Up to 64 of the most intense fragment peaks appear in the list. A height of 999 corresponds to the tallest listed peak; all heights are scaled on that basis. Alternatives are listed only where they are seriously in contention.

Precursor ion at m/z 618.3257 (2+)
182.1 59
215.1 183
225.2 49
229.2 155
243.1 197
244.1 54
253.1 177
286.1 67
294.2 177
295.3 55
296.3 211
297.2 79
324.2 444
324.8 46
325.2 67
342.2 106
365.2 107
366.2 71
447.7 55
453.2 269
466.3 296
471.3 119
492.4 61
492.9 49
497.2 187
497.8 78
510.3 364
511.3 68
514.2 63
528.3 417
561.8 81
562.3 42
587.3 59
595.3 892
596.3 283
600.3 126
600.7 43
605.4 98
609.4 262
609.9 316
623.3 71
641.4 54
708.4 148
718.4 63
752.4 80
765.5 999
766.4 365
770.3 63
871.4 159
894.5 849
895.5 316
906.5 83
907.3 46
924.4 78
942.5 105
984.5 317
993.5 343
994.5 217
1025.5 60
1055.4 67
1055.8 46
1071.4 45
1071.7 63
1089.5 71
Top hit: ELVEGLETAFK (very high)
Elemental formula: C56H90N12O19
Taxon: Prymnesium parvum
Precursor neutral mass: 1234.637 Da
Fragment ions:
y2 +FK	294.2
y3 +A	365.2
y4 +T	466.3
y5 +E	595.3
y6 +L	708.4
y7 +G	765.5
y8 +E	894.5
y8^2	447.7
y9 +V	993.5
y9^2	497.2
b2 +EL	243.1
b3 +V	342.2
b4 +E	471.3
b5 +G	528.3
b6 +L	641.4
b7 +E	770.3
b8 +T	871.4
b9 +A	942.5
b2-H2O	225.2
b3-H2O	324.2
b4-H2O	453.2
b5-H2O	510.3
b6-H2O	623.3
b7-H2O	752.4
b9-H2O	924.4
a2	215.1
parent-H2O^2	609.4
b5-H2O M+1	511.3
y5 M+1	596.3
y7 M+1	766.4
y8 M+1	895.5
y9 M+1	994.5

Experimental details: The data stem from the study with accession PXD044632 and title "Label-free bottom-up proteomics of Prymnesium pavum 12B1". Species sampled: Prymnesium parvum. Protease for the digest: trypsin. Data were collected with CID fragmentation on Orbitrap Fusion. Fragment masses are of low resolution, good to about 0.5 m/z.